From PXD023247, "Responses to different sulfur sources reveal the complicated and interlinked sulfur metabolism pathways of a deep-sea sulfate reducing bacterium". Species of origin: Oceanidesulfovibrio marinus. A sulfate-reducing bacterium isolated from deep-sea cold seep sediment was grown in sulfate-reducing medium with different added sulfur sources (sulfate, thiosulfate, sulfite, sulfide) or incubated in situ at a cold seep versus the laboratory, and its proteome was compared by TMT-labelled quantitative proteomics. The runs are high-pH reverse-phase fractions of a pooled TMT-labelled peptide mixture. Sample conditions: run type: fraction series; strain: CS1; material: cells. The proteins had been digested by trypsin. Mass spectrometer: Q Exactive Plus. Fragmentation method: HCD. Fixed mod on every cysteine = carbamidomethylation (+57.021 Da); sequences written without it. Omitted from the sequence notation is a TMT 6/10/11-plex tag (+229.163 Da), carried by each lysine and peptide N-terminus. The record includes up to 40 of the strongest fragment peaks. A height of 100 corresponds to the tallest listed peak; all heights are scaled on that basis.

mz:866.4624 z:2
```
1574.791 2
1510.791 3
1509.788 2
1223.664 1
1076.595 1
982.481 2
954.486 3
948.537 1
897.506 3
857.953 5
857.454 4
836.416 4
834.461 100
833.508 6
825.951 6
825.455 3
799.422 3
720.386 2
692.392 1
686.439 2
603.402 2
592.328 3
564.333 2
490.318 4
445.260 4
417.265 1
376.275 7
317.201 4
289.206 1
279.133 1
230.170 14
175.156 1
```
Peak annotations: 230.170 = whole tag, 289.206 = a1, 317.201 = b1, 376.275 = y1, 417.265 = a2, 445.260 = b2, 490.318 = y2, 564.333 = a3, 592.328 = b3, 603.402 = y3, 686.439 = y4-CH4SO, 692.392 = a4, 720.386 = b4, 833.508 = y5-CH4SO, 834.461 = precursor-CH4SO^2+, 857.454 = precursor-H2O^2+, 857.953 = precursor-NH3^2+, 897.506 = y5, 948.537 = y6-CH4SO, 954.486 = a6, 982.481 = b6, 1076.595 = y7-CH4SO, 1223.664 = y8-CH4SO
Candidate sequences:
* SQFQDFM(+15.99)LNK - very high, 99%
Mods: oxidation on M7
Monoisotopic mass: 1730.9067 Da
Error: +2.0 ppm
Bond coverage: 9 of 9
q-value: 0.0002